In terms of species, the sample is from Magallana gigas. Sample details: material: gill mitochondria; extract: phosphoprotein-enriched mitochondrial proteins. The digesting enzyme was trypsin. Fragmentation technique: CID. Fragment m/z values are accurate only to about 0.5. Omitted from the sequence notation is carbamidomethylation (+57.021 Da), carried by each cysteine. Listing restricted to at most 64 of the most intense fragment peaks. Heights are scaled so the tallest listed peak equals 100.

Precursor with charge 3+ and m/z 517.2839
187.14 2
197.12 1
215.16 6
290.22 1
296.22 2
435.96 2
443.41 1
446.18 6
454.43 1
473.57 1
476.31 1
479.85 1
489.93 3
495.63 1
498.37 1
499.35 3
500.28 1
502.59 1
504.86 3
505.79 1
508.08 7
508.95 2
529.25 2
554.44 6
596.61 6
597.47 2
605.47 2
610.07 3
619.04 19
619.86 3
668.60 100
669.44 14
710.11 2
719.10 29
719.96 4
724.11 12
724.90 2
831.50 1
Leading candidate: ITVEEALQHPWVK (0.99)
Mods: none
Formula: C72H112N18O20
Calculated monoisotopic mass: 1548.8300 Da
Precursor error: -0.1 ppm
Explained intensity: 63%
Bonds covered: 4 of 12
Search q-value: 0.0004
Neutral mass: 1548.830 Da
Assigned peaks:
187.14 2 a2
197.12 1 ?
215.16 6 b2
290.22 1 ?
296.22 2 ?
435.96 2 ?
443.41 1 ?
446.18 6 ?
454.43 1 ?
473.57 1 ?
476.31 1 ?
479.85 1 ?
489.93 3 y8²⁺
495.63 1 ?
498.37 1 ?
499.35 3 ?
500.28 1 ?
502.59 1 ?
504.86 3 ?
505.79 1 ?
508.08 7 ?
508.95 2 ?
529.25 2 ?
554.44 6 ?
596.61 6 ?
597.47 2 ?
605.47 2 ?
610.07 3 ?
619.04 19 y10²⁺
619.86 3 ?
668.60 100 y11²⁺
669.44 14 ?
710.11 2 y12-H2O²⁺
719.10 29 y12²⁺
719.96 4 ?
724.11 12 ?
724.90 2 ?
831.50 1 ?